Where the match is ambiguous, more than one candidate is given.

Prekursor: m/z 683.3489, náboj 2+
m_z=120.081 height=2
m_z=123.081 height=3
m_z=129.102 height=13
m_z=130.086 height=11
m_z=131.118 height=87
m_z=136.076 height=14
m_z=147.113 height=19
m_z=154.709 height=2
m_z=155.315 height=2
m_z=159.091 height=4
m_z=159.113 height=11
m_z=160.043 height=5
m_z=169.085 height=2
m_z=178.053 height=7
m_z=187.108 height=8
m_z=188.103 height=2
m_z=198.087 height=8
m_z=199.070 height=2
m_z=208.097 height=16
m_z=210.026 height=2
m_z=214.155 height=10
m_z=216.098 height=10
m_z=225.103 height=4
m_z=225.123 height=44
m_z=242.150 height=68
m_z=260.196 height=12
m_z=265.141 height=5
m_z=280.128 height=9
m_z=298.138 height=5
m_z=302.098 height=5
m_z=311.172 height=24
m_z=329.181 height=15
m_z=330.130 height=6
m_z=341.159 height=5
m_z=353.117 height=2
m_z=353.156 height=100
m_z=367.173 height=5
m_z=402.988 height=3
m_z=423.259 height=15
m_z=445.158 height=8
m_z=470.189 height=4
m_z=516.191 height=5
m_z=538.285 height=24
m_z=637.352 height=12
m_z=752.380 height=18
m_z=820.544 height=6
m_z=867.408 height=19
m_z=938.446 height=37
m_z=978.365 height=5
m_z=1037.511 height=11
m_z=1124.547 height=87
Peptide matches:
* IQSVADDVDYLK - 0.99
Mods: none; Molecular formula: C60H96N14O22; Calculated monoisotopic mass: 1364.6824 Da; Error: +0.6 ppm; Matched intensity: 64%; Protein: Band 7 protein (SEA0026, Q54705); Position in protein: 208-219; Species: Synechococcus elongatus
Assignments:
147.113 y1
260.196 y2
423.259 y3
538.285 y4
637.352 y5
752.380 y6
867.408 y7
938.446 y8
1037.511 y9
1124.547 y10
242.150 b2
329.181 b3
129.102 y1-H2O
130.086 y1-NH3
225.123 b2-NH3
311.172 b3-H2O
214.155 a2
159.113 internal SV-CO
187.108 internal SV
188.103 internal QS-CO
198.087 internal QS-H2O
216.098 internal QS
302.098 internal ADD
330.130 internal DDV
445.158 internal DDVD
136.076 imm(Y)

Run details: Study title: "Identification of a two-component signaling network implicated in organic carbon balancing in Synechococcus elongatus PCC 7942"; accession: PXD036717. Species of origin: Synechococcus elongatus PCC 7942 = FACHB-805. Recorded for this sample: strain: PCC 7942; material: cells; genotype: sucrose export strain (CscB-SPS); extract: streptavidin-enriched biotinylated proteins; comparison: RpaA-APEX2 bait versus parent strain without fusion. Enzyme: trypsin. The mass spectrometer was Q Exactive. Where isotope peaks gave a fragment's charge, it was converted to its singly charged m/z.